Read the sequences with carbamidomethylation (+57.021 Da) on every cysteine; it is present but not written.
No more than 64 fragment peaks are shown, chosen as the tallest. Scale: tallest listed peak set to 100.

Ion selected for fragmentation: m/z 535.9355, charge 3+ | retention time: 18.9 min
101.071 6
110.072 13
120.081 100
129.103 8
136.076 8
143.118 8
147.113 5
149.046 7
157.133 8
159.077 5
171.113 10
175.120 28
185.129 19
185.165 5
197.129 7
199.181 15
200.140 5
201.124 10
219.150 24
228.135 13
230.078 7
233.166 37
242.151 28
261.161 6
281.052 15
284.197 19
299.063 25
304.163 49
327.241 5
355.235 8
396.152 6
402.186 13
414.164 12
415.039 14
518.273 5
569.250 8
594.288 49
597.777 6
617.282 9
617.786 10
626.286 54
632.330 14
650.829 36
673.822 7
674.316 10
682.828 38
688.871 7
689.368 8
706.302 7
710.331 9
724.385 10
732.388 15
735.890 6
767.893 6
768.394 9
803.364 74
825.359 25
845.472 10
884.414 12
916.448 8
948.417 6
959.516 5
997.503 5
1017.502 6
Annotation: y1 at 175.120, y2 at 304.163, y9++ at 597.777, y10++ at 626.286, y11++ at 682.828, b3 at 242.151, b4 at 355.235, y10-CH4SO++ at 594.288, y10-H2O++ at 617.282, y11-CH4SO++ at 650.829, y11-H2O++ at 673.822, y11-NH3++ at 674.316, a2 at 101.071, a4 at 327.241, int GLL at 284.197, y10-H2O++ M+1 at 617.786
First choice: AGLLGTLEEM[Oxidation]RDER (prob. 90%)
PTMs: oxidation on M10; Elemental formula: C65H112N20O25S; Calculated monoisotopic mass: 1604.7828 Da; Precursor mass error: +1.2 ppm; Intensity explained: 35%; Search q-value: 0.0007; Protein: Myosin-3 (Myh3, P13541); Location: 768-781; Species: Mus musculus; Precursor neutral mass: 1604.785 Da; Order not shown by the fragments: A1-L3, T6-D12
Likely co-fragmented peptide: FLNDTTLPHSCFR [z=3] - b2 at 261.161, y4 at 569.250, y6 at 803.364, y7 at 916.448, y8 at 1017.502

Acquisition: Taxon: Mus musculus. The proteins underwent trypsin digestion. Recorded with HCD fragmentation (instrument: Orbitrap Exploris 480).